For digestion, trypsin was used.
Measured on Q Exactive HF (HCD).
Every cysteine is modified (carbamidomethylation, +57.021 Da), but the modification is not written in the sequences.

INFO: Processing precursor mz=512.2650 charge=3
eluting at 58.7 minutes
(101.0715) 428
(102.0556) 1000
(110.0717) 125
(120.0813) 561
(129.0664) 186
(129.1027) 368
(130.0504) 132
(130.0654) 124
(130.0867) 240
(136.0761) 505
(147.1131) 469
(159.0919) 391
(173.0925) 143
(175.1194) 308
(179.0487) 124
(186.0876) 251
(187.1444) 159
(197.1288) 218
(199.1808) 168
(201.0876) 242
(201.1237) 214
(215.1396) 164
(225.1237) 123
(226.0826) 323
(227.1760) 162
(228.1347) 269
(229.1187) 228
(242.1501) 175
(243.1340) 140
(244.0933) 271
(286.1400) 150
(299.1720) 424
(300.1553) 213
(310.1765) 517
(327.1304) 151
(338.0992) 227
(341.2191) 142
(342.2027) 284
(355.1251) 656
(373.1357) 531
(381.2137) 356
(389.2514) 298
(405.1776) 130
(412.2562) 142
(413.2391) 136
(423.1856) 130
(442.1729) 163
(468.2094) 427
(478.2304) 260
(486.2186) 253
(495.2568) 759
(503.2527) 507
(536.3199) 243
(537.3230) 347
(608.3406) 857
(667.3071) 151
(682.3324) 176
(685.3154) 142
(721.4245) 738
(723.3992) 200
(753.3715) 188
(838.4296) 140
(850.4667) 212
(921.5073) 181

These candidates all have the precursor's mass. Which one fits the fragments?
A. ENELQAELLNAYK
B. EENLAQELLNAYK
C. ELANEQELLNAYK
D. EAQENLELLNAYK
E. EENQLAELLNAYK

A. Matched ions (b and y): 12 for A, 10 for B, 9 for C, 9 for D and 10 for E.

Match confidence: almost certain
Fragment ions: 102.0556 (a1), 608.3406 (y5), 495.2568 (y4), 721.4245 (y6), 355.1251 (b3-H2O), 373.1357 (b3), 310.1765 (y2), 136.0761 (imm Y), 147.1131 (y1), 101.0715 (imm Q), 468.2094 (b4-H2O), 299.1720 (internal LNA), 129.1027 (y1-H2O), 381.2137 (y3), 226.0826 (b2-H2O), 244.0933 (b2), 228.1347 (internal LN), 478.2304 (y4-NH3), 486.2186 (b4), 186.0876 (internal NA), 201.0876 (internal AE), 130.0867 (y1-NH3), 850.4667 (y7), 921.5073 (y8), 242.1501 (internal LQ), 199.1808 (internal LL-CO), 215.1396 (internal EL-CO), 227.1760 (internal LL), 667.3071 (b6-H2O), 173.0925 (internal AE-CO), 685.3154 (b6), 412.2562 (internal LLNA), 341.2191 (internal LLN), 243.1340 (internal EL), 225.1237 (internal EL-H2O)